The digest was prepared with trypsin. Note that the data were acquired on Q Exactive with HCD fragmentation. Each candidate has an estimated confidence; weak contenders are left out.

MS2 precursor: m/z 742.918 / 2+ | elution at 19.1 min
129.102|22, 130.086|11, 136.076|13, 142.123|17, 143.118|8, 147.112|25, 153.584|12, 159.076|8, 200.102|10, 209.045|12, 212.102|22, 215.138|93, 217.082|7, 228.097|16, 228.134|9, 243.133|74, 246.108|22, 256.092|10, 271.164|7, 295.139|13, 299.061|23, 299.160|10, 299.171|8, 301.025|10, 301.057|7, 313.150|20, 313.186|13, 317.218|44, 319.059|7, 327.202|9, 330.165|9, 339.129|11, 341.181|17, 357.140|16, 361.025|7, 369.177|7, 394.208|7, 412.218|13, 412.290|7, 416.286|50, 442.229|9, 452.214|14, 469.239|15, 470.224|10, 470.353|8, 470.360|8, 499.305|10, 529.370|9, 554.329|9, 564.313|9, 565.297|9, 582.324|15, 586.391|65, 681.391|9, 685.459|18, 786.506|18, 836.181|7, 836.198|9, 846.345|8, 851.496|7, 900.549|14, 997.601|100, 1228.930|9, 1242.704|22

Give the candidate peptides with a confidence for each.
  LESGTPNTVGIVGLK - confident, 99%

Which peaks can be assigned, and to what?
y1 at 147.11 | y3 at 317.22 | y4 at 416.29 | y5 at 529.37 | y6 at 586.39 | y7 at 685.46 | y8 at 786.51 | y9 at 900.55 | y10 at 997.60 | y10(2+) at 499.31 | y13 at 1242.70 | b2 at 243.13 | b3 at 330.17 | y1-H2O at 129.10 | y1-NH3 at 130.09 | b4-H2O at 369.18 | b5-H2O at 470.22 | a2 at 215.14 | GT internal at 159.08 | PN internal at 212.10 | ES internal at 217.08 | SGT-H2O internal at 228.10 | SGT internal at 246.11 | TPN-H2O internal at 295.14 | TPN internal at 313.15 | GIVG internal at 327.20 | PNTV internal at 412.22 | PNTVG internal at 469.24 | PNTVGI internal at 582.32

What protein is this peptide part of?
cysteine desulfurase (csdB, Q1Q0I8, Kuenenia stuttgartiensis), residues 244 to 258.

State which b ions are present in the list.
b2 and b3.